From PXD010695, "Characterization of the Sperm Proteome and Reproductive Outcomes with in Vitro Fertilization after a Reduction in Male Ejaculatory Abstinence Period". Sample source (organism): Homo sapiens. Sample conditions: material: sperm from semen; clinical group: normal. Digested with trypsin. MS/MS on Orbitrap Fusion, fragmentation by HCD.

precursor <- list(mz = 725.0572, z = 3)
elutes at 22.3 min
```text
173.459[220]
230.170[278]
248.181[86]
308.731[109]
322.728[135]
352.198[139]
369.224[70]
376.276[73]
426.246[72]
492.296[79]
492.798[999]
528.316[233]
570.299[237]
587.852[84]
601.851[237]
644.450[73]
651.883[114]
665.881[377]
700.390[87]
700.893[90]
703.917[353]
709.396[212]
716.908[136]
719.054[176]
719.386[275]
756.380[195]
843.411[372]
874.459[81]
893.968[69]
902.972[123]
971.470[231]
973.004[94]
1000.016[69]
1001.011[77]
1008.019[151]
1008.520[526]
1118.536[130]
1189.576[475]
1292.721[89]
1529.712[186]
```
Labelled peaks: y_3 at 369.22, y_4 at 426.25, y_6 at 570.30, y_7 at 756.38, y_8 at 843.41, y_9 at 971.47, y_10 at 1118.54, y_11 at 1189.58, y_15 at 1529.71, b_2 at 644.45, b_2^2+ at 322.73, b_6^2+ at 492.80, b_7^2+ at 528.32, b_8^2+ at 601.85, b_9^2+ at 665.88, b_10^2+ at 709.40, b_13^2+ at 874.46, b_14^2+ at 902.97, y_3-NH3 at 352.20, b_10-H2O^2+ at 700.39, b_14-H2O^2+ at 893.97, parent-H2O^3+ at 719.05, parent-NH3^3+ at 719.39, intact tag at 230.17, b_10-H2O^2+ isotope at 700.89
Proposed peptide: [+229.1629]-GK[+229.1629]PGADAFQSWGSGPPR (prob. 99%)
Chemical formula: C92[13C]8H151N25[15N]2O27; Theoretical neutral mass: 2172.1482 Da; Precursor error: +0.7 ppm; Organism: Homo sapiens; Precursor neutral mass: 2172.150 Da; Order taken from the database: G1-K2, P3-D6, G12-S13, P15-R17